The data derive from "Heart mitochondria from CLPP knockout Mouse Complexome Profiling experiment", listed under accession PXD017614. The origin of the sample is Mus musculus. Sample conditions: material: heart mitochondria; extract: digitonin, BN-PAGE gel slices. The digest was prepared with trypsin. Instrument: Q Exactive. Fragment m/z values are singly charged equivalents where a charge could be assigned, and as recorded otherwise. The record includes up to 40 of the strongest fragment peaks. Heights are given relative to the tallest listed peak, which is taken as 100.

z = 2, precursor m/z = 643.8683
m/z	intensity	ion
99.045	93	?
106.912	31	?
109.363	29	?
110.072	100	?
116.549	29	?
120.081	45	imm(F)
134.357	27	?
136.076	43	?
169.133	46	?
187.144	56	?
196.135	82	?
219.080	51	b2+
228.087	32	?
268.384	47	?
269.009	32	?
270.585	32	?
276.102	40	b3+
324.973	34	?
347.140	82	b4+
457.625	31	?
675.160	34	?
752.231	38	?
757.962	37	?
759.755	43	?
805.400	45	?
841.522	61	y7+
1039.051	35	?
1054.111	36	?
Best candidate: M(+15.99)AGAVPVFIPLR
Conf.: highly likely
Modifications: oxidation on M1
Mass error: +0.3 ppm
Share of listed intensity explained: 22%
Backbone bonds with an ion: 4 of 11
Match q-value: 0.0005
Species: Mus musculus
Residues the ladder does not order: M1-A2, P6-R12